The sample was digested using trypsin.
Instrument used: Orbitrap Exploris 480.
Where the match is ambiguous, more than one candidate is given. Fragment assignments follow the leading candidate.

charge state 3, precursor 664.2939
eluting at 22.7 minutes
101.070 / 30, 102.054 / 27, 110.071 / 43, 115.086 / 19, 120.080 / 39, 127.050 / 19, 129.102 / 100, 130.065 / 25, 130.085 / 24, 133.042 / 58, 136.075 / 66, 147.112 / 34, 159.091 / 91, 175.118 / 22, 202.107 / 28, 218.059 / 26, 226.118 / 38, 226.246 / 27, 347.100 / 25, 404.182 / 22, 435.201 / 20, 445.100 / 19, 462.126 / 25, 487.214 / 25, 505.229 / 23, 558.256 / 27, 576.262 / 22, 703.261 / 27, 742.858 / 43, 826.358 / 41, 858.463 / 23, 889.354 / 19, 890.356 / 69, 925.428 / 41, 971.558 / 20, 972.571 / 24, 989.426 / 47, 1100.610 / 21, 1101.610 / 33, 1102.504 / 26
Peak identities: 101.070: imm Q, 102.054: imm E, 110.071: imm H, 129.102: y1-H2O, 130.085: y1-NH3, 133.042: a1, 147.112: y1, 159.091: imm W, 218.059: b2, 347.100: b3, 435.201: y3, 462.126: b4, 703.261: b6, 826.358: y7-CH4SO, 889.354: b7, 890.356: y7, 925.428: y8-CH4SO, 989.426: y8, 1102.504: y9
Possible sequences:
1. C[Carbamidomethyl]GEDLQWLVGNM[Oxidation]HC[Carbamidomethyl]QK - 90%
Modified residues: carbamidomethylation on C1, oxidation on M12 and carbamidomethylation on C14
Mass error: +5.2 ppm
Bonds covered: 9 of 15
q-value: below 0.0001
Residues the ladder does not order: C1-G2, L5-Q6, G10-H13, C14-Q15